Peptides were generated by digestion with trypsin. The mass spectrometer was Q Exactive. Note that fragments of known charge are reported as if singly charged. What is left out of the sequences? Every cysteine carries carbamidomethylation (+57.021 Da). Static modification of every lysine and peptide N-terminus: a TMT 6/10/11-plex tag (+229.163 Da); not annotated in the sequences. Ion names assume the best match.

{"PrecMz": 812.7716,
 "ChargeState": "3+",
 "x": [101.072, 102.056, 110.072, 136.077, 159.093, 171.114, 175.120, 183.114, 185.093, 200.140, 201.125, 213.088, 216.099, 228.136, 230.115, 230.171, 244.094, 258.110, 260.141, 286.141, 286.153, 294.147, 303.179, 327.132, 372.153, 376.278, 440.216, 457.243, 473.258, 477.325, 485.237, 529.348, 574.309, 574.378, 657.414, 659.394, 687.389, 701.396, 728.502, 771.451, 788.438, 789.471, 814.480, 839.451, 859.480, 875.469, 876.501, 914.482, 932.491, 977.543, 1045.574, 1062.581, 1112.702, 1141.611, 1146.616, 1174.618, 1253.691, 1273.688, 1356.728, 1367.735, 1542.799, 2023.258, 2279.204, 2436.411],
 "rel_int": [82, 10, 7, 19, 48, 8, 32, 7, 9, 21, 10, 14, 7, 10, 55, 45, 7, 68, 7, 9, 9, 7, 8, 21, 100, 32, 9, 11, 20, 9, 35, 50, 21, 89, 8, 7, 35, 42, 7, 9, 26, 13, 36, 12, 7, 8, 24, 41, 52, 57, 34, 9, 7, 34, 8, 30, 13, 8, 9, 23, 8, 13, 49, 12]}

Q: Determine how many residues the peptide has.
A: Length: 19 residues.

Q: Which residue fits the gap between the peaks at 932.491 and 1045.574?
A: Difference 113.083, in line with leucine or isoleucine (L/I) (residue mass 113.084).

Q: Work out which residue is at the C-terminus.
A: Lysine, i.e. K.

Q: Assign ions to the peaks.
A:
376.278,y1
477.325,y2
574.378,y3
789.471,y5
876.501,y6
1062.581,y7
473.258,b3
574.309,b4
687.389,b5
788.438,b6
875.469,b7
932.491,b8
1045.574,b9
1174.618,b10
1273.688,b11
657.414,y4-H2O
771.451,y5-H2O
859.480,y6-NH3
914.482,b8-H2O
1356.728,b12-H2O
1542.799,b13-H2O
659.394,a5
1146.616,a10
102.056,imm(E)
159.093,imm(W)
230.171,tag ion

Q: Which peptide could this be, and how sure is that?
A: GADTITSGLEVTWSNTPTK, 0.99